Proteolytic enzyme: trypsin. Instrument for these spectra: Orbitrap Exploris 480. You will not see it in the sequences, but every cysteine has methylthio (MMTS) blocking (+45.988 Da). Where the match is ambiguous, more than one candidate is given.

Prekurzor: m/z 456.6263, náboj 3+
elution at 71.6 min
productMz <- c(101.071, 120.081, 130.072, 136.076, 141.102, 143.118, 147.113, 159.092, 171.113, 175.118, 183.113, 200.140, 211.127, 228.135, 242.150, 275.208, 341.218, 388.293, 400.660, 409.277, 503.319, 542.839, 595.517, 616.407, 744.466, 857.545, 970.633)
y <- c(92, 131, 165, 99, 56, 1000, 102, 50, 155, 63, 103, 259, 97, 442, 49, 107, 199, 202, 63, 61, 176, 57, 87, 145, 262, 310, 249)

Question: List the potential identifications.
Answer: GILNLLQLN[Deamidated]IKK - almost certain, 99%

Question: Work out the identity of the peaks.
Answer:
m/z 143.118: a2
m/z 228.135: internal LN
m/z 857.545: y7
m/z 744.466: y6
m/z 200.140: internal LN-CO
m/z 970.633: y8
m/z 388.293: y3
m/z 341.218: internal ILN
m/z 503.319: y4
m/z 171.113: b2
m/z 616.407: y5
m/z 275.208: y2
m/z 147.113: y1
m/z 101.071: imm. Q
m/z 542.839: y9^2
m/z 242.150: internal LQ

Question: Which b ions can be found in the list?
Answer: b2.